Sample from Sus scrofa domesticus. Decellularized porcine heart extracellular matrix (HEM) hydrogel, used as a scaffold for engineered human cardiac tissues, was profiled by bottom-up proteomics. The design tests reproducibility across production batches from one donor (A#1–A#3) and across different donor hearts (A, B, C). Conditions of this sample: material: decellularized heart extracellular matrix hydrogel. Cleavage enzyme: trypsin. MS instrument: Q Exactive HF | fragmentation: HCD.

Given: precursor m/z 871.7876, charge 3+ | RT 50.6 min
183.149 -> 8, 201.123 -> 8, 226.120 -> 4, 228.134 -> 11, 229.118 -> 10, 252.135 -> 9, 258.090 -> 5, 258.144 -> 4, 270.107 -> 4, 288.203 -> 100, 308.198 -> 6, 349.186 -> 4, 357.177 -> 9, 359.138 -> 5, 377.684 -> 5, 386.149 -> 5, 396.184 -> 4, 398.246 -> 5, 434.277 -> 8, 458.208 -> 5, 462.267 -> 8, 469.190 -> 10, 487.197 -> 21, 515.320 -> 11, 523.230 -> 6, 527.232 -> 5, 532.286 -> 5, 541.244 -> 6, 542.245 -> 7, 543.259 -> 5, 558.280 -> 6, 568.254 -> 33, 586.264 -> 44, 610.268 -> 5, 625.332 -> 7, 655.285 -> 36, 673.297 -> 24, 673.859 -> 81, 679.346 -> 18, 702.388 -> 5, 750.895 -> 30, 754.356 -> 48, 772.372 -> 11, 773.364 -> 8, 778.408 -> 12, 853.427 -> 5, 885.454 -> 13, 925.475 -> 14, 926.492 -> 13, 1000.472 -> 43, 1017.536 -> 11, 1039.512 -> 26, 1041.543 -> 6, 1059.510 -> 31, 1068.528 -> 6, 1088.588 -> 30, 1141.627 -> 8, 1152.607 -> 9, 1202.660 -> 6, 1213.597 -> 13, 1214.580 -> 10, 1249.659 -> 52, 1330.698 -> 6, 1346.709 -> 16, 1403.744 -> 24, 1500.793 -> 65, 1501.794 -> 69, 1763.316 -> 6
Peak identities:
288.203: y2
679.346: y5
778.408: y6
925.475: y7
1039.512: y8
1152.607: y9
1249.659: y10
625.332: y10(2+)
1346.709: y11
673.859: y11(2+)
1403.744: y12
1500.793: y13
750.895: y13(2+)
226.120: b2
386.149: b3
487.197: b4
586.264: b5
673.297: b6
772.372: b7
885.454: b8
1000.472: b9
469.190: b4-H2O
568.254: b5-H2O
655.285: b6-H2O
754.356: b7-H2O
201.123: int TV
228.134: int IN
229.118: int LD
252.135: int PGP
258.090: int PC[Carbamidomethyl]
308.198: int PPI
349.186: int PGPP
359.138: int PC[Carbamidomethyl]T
458.208: int PC[Carbamidomethyl]TV
1501.794: y13+i
Sequences that fit:
1. [Carbamidomethyl]-APC[Carbamidomethyl]TVSVLDIPGPPINFVFEDIR, probability 0.75
2. anything else, probability 0.25